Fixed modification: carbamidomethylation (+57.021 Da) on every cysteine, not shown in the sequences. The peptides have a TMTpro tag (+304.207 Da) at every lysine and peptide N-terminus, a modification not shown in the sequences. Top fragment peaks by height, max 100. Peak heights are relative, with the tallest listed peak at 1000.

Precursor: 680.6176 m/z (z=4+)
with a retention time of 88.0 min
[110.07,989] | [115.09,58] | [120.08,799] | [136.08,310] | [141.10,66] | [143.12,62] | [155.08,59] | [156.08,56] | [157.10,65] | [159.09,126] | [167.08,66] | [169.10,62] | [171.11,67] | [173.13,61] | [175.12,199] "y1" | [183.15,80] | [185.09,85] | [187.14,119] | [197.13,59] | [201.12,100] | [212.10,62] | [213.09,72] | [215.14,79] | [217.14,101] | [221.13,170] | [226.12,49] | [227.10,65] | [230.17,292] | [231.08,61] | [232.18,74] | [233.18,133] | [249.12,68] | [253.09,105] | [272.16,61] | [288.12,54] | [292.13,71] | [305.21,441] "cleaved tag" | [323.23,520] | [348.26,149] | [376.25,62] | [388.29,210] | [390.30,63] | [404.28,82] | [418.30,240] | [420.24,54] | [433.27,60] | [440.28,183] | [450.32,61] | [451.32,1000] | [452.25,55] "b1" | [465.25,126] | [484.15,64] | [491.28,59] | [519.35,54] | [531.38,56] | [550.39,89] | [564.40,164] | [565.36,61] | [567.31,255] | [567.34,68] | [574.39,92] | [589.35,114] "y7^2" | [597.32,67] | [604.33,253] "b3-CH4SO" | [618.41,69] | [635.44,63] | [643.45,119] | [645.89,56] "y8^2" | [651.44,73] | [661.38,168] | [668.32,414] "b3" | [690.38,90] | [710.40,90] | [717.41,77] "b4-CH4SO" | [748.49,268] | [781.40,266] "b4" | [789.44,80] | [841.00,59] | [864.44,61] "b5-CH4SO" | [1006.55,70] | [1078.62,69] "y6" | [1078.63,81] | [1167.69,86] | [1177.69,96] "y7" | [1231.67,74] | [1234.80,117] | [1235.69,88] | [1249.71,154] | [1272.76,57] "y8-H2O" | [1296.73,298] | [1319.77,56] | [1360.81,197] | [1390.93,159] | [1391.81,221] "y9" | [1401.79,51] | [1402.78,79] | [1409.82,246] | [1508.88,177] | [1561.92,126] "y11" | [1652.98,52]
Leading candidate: M[Oxidation]TDIM[Oxidation]TEGITIVEDINKR, 90%
Formula: C103[13C]14H201N25[15N]4O39S2; Monoisotopic mass: 2718.4429 Da; Explained intensity: 18%; Bond coverage: 9 of 17; Protein match: Syntaxin-binding protein 1 (Stxbp1, P61765); Position in protein: 47-64; Protein's organism: Rattus norvegicus; Observed mass: 2718.441 Da

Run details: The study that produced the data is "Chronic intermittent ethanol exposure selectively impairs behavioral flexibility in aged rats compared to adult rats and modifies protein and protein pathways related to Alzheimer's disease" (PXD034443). The sample was obtained from Rattus norvegicus. The sample: material: hippocampus; time: young adult (8 weeks old at start); tmt mix: ethanol gavage and water gavage rats; fraction: 3. The enzyme used for digestion was trypsin. Spectra from Q Exactive HF.